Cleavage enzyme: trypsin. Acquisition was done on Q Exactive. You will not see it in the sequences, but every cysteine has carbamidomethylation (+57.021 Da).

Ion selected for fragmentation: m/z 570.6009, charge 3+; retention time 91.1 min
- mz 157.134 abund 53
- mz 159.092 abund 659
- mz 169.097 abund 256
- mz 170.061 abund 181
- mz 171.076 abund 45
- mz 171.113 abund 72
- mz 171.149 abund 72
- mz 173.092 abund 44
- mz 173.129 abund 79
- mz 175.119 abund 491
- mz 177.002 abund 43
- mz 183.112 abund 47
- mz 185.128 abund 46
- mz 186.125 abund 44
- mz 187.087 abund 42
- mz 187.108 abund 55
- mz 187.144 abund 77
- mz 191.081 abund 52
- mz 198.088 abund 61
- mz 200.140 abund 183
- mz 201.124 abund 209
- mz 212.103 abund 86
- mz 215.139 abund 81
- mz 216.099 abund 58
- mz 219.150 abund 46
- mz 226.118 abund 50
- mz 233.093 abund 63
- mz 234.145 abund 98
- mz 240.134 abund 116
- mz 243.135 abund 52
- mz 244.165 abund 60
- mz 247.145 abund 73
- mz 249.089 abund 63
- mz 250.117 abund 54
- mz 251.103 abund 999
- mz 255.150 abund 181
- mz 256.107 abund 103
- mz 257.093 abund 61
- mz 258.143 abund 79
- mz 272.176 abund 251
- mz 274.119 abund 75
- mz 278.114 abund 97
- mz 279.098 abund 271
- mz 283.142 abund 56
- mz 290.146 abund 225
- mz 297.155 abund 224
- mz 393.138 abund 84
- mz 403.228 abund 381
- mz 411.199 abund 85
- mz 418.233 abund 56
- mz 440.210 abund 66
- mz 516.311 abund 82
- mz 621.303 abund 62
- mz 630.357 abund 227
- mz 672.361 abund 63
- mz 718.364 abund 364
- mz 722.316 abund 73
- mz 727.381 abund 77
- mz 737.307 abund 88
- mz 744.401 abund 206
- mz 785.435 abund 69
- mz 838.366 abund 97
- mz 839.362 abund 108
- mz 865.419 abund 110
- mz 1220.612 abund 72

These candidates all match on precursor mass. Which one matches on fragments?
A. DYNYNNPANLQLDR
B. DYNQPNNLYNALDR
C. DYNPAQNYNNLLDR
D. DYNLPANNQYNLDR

C, sequence DYNPAQNYNNLLDR. Ion matches (b and y): 5 for A, 5 for B, 9 for C and 5 for D.

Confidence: confident, 99%
Assigned peaks:
  175.119 y1+ +R
  290.146 y2+ +D
  403.228 y3+ +L
  516.311 y4+ +L
  630.357 y5+ +N
  744.401 y6+ +N
  1220.612 y10+
  279.098 b2+ +DY
  393.138 b3+ +N
  727.381 y6-NH3+
  251.103 a2+
  283.142 internal NPA
  297.155 internal PAQ
  411.199 internal NPAQ